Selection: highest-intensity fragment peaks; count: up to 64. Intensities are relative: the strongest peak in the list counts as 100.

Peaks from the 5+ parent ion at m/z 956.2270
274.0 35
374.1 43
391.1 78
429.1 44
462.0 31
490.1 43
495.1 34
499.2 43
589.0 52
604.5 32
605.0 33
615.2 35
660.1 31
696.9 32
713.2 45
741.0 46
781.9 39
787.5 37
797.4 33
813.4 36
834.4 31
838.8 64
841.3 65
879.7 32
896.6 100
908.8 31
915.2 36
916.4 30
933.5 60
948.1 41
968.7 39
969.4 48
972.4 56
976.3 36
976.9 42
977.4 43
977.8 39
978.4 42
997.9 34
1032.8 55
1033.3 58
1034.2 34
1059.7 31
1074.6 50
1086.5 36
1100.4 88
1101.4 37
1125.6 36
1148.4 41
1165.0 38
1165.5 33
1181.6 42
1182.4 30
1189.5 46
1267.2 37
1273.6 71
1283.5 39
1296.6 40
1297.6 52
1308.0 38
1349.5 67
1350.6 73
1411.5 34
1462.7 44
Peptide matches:
1. YHDRDVWKPVPC(cam)QIC(cam)VC(cam)DNGNVLC(cam)DDVIC(cam)DELKDC(cam)PNAK | secure
Formula: C199H310N58O67S6; Precursor error: +0.6 ppm; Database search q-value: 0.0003; Observed mass: 4776.099 Da
Fragment ions: 429.1: y4, 589.0: y5, 908.8: y23+++, 972.4: b7, 1074.6: y9, 1100.4: b8, 1101.4: b8 isotope, 1165.0: b18++, 1189.5: y10, 1296.6: b10, 1308.0: b21++, 1349.5: y11, 1462.7: y12

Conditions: Enzymatic digestion was performed using trypsin. Fragmentation | HCD. Fragment m/z values are accurate only to about 0.5.